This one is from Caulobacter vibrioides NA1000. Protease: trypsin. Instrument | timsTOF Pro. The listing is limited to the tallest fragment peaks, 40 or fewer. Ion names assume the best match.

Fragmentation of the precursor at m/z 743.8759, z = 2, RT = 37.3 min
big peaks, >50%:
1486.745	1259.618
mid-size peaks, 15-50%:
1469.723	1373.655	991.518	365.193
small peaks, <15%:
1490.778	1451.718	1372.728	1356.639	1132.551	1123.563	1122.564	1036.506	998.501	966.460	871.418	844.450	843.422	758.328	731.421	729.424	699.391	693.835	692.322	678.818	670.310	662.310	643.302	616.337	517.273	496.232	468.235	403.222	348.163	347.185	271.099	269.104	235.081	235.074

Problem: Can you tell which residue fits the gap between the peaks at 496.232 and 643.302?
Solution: They sit 147.070 apart, and that matches phenylalanine (F) (residue mass 147.068).

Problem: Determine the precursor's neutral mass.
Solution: With 1.00728 as the proton mass, (m/z − 1.00728) × 2 = 1485.737 Da.

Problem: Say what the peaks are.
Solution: 403.222 -> y3, 517.273 -> y4, 616.337 -> y5, 729.424 -> y6, 844.450 -> y7, 991.518 -> y8, 1122.564 -> y9, 1259.618 -> y10, 1373.655 -> y11, 365.193 -> b3, 496.232 -> b4, 643.302 -> b5, 758.328 -> b6, 871.418 -> b7, 1356.639 -> y11-NH3, 678.818 -> y11-NH3++, 347.185 -> b3-H2O, 348.163 -> b3-NH3, 468.235 -> a4, 843.422 -> a7, 1486.745 -> prec, 269.104 -> internal HM, 1123.563 -> y9 M+1

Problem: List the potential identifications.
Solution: INHMFDLVNEVR, confident

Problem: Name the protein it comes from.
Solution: NAD(P)H:FMN oxidoreductase family protein (CCNA_01516, A0A0H3C7J6), residues 89 to 100.

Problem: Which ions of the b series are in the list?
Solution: b3, b4, b5, b6 and b7.

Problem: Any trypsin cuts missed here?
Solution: No missed sites.

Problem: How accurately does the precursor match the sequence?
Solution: We calculate m/z 743.8772, so the error is -1.7 ppm.